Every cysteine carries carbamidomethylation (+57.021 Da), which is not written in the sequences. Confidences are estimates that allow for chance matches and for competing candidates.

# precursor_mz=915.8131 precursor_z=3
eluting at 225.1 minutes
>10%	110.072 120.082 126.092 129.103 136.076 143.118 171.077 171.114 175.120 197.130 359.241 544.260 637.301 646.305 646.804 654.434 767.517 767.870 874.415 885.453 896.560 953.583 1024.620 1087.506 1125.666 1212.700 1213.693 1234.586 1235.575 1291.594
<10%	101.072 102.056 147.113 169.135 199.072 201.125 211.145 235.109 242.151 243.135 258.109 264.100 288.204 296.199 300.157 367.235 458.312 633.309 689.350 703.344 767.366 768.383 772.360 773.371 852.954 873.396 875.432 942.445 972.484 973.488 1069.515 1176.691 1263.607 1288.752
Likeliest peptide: (+42.01)-KTFSHELSDFGLESTAGEIPVVAIR (prob. 99%)
Modified residues: acetylation on the N-terminus
Chemical formula: C123H193N31O40
Precursor error: +5.6 ppm
Intensity explained: 81%
Backbone bonds with an ion: 18 of 24
Source protein: Protein disulfide-isomerase A3 (PDIA3, P30101)
Residues: 305-329
Species: Homo sapiens
Observed mass: 2744.417 Da
Order not shown by the fragments: T2-E6, L12-E13, P20-V21
Marked peaks: y9 953.583, y6 654.434, immonium F 120.082, y7 767.517, y10 1024.620, b11 2+ iso1 646.804, y1 175.120, b11 2+ 646.305, b11 1291.594, y8 896.560, b9 1087.506, b1 171.114, b10 1234.586, b7 885.453, int(PV) 197.130, immonium H 110.072, b13 2+ iso1 767.870, b9 2+ 544.260, y3 359.241, y12 iso1 1213.693, y11 1125.666, b11-H2O 2+ 637.301, y12 1212.700, a1 143.118, y2 288.204, b13 2+ 767.366, int(EL) 243.135, int(AGE) 258.109, int(PVVA) 367.235, int(LS) 201.125, immonium E 102.056, int(PV-CO) 169.135, b6 772.360, b8 972.484, int(GLE) 300.157, y4 458.312, int(PVV) 296.199, int(IP) 211.145, a11 1263.607, int(FS) 235.109

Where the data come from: Sample source (organism): Homo sapiens. Sample details: material: cell line; strain: OVCA433. Enzyme used for proteolysis: trypsin. The experiment used HCD for fragmentation.